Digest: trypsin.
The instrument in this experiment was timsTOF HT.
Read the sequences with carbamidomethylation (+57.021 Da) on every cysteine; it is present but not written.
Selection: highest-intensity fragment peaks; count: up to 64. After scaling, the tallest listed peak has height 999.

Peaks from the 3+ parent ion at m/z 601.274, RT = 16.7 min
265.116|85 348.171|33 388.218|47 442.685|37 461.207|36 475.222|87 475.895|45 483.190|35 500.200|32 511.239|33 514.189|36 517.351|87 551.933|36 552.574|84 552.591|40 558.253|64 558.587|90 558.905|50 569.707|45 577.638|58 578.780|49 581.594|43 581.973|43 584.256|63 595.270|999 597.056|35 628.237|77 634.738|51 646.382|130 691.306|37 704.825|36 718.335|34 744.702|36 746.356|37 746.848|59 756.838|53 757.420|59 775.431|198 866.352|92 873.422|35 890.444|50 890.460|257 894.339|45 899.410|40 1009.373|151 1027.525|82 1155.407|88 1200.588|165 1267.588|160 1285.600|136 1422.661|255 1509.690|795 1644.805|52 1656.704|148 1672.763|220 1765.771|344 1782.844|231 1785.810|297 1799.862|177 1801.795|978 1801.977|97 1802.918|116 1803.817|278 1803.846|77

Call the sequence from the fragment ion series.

Converting the precursor at m/z 601.274 (3+) to neutral mass gives 1800.800 Da.

Stepping through the y ions from the C-terminus, beginning from water plus a proton (19.018):
y? 517.351: +498.333 = a stretch of undetermined residues
y? 646.382: +129.031 = E
y? 775.431: +129.049 = E
y? 890.460: +115.029 = D
y? 1027.525: +137.065 = H
y? 1285.600: +258.075 = possibly E + E
y? 1422.661: +137.061 = H
y? 1509.690: +87.029 = S
y? 1672.763: +163.073 = Y
Last y ion to MH+: 129.04 = E

Sequence with mass gaps: EYSH[258.075 Da]HDEE[498.333 Da].

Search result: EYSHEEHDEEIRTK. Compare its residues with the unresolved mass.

EE weighs 258.085, for the gap of 258.075.
IRTK weighs 498.328, for the gap of 498.333.
Its calculated mass is 1800.791 Da, and the precursor gives 1800.800.

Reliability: 99%
Assignments: 595.270 = precursor-H2O+++ | 1801.795 = precursor | 1509.690 = y12 | 890.460 = y7 | 1422.661 = y11 | 1672.763 = y13 | 775.431 = y6 | 1267.588 = y10-H2O | 1009.373 = b8-H2O | 1285.600 = y10 | 646.382 = y5 | 558.587 = y13+++ isotope | 517.351 = y4 | 265.116 = a2 | 1027.525 = y8 | 628.237 = b5-H2O | 558.253 = y13+++ | 757.420 = y6-H2O | 746.848 = y12-NH3++ | 578.780 = y9++ | 388.218 = y6++ | 569.707 = b9-H2O++ | 894.339 = b7-H2O | 746.356 = y12-H2O++ | 514.189 = b8++ | 873.422 = y7-NH3